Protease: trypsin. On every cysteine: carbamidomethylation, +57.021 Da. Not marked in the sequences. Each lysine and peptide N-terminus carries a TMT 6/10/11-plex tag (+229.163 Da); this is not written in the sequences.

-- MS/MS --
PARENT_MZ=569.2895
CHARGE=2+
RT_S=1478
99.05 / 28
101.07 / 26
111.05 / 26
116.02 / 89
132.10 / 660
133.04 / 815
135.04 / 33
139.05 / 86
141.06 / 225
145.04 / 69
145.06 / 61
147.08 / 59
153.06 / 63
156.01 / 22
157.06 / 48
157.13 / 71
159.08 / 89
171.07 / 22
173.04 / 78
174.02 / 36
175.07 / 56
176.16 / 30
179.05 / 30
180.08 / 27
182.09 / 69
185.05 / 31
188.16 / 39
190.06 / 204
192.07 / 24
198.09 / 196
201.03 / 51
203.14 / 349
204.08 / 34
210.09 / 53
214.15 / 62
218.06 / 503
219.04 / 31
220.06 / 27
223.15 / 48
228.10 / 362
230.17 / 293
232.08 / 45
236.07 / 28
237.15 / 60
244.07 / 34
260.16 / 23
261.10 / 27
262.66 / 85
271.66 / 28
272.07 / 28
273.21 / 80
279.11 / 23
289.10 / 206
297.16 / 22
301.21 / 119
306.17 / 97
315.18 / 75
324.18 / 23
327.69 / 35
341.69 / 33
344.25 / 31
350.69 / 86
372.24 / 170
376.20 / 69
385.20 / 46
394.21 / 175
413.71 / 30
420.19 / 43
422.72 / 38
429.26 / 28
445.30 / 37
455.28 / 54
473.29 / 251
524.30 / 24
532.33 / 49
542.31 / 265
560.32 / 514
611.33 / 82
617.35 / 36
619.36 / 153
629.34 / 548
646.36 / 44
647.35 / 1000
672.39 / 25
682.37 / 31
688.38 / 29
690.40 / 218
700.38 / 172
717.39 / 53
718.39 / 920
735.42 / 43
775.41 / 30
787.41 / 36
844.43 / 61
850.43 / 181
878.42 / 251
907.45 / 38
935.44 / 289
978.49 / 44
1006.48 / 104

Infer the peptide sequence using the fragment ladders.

The precursor at m/z 569.2895 with charge 2+ has a neutral mass of 1136.564 Da.

y series, read from the C-terminus, beginning at water plus a proton (19.018):
y1 132.10: +113.08 = L/I
y2 203.14: +71.04 = A
y3 260.16: +57.02 = G
y4 420.19: +160.03 = C(+57.02)
How far from the last y ion to MH+? 717.38 = a gap, left open

b series | from N-terminus | start H+ (1.007):
b1 301.21: +300.20 = A with the terminal +229.16
b2 372.24: +71.03 = A
b3 473.29: +101.05 = T
b4 560.32: +87.03 = S
b5 647.35: +87.03 = S
b6 718.39: +71.04 = A
b7 878.42: +160.03 = C(+57.02)
b8 935.44: +57.02 = G
b9 1006.48: +71.04 = A
Remaining mass between the last b ion and MH+ - H2O: 113.08 = L/I

The peptide that matches is AATSSACGAL, with a calculated mass of 1136.570 Da. The masses do not tell L from I, so that choice is not read from the ladders.

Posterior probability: 99%
Assignments: 132.10 = y1 | 133.04 = imm(C(cam)) | 141.06 = int SA-H2O | 147.08 = int SS-CO | 157.06 = int SS-H2O | 159.08 = int SA | 175.07 = int SS | 190.06 = int CG-CO | 203.14 = y2 | 204.08 = int AC-CO | 218.06 = int CG | 230.17 = whole tag | 232.08 = int AC | 260.16 = y3 | 273.21 = a1 | 289.10 = int ACG | 301.21 = b1 | 344.25 = a2 | 372.24 = b2 | 420.19 = y4 | 445.30 = a3 | 455.28 = b3-H2O | 473.29 = b3 | 532.33 = a4 | 542.31 = b4-H2O | 560.32 = b4 | 619.36 = a5 | 629.34 = b5-H2O | 647.35 = b5 | 690.40 = a6 | 700.38 = b6-H2O | 718.39 = b6 | 850.43 = a7 | 878.42 = b7 | 907.45 = a8 | 935.44 = b8 | 978.49 = a9 | 1006.48 = b9